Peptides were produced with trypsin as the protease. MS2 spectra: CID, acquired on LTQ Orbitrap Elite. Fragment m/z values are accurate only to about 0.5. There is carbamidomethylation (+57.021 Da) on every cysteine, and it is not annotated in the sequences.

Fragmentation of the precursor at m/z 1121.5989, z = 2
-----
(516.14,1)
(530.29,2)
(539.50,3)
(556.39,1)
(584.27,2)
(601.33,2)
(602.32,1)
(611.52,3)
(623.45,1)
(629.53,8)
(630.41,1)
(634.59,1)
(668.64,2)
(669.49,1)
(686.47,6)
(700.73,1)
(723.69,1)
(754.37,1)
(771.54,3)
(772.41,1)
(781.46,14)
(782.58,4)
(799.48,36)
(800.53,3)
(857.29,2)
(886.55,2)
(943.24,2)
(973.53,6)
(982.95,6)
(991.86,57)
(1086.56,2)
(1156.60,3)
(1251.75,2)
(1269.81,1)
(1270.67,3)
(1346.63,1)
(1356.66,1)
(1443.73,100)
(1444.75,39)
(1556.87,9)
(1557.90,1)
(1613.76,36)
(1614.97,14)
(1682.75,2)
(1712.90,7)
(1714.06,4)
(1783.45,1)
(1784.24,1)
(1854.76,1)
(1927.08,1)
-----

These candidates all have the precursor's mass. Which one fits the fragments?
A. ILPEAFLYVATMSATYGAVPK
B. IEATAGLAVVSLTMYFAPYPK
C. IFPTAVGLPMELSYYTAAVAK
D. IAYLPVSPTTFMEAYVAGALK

Answer: C

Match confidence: very high
Identified fragments:
y13	1443.73
y19 2+	991.86
y13 isotope	1444.75
y15	1613.76
b8	799.48
b8-H2O	781.46
y14	1556.87
b6	629.53
y16	1712.90
b7	686.47
y9	973.53
b8-H2O isotope	782.58
y16 isotope	1714.06
b8 isotope	800.53
b6-H2O	611.52
a8	771.54
b11	1156.60
y10	1086.56
y8	886.55
y18 2+	943.24
b5	530.29
y14 isotope	1557.90
b6 isotope	630.41